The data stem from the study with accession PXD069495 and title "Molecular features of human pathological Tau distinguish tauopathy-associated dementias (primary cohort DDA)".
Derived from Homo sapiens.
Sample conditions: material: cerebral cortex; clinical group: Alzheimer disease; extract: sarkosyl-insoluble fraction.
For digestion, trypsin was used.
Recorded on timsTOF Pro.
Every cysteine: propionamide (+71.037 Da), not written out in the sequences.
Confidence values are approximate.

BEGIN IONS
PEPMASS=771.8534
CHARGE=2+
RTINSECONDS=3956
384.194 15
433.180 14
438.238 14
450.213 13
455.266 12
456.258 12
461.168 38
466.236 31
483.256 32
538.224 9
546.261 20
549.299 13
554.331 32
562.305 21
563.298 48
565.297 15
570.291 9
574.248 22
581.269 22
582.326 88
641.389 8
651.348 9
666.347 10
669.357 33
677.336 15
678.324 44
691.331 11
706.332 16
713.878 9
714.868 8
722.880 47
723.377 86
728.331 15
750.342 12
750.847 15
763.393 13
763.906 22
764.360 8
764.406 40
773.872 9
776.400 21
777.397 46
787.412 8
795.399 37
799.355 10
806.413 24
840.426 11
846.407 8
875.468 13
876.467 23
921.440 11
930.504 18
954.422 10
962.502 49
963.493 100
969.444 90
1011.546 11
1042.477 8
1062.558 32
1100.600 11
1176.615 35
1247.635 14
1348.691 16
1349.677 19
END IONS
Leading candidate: [Gln->pyro-Glu]-QGEYICTLDYQR, fairly high
Elemental formula: C67H99N17O23S
Theoretical neutral mass: 1541.6820 Da
Intensity explained: 20%
Bond coverage: 5 of 11
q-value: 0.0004
Source protein: Actin-binding LIM protein 2 (ABLIM2, Q6H8Q1)
Location: 66-77
Precursor neutral mass: 1541.692 Da
Annotated peaks:
  969.444 y7
  777.397 y6-H2O
  461.168 b4
  795.399 y6
  466.236 y3
  581.269 y4
  574.248 b5
  677.336 y5-NH3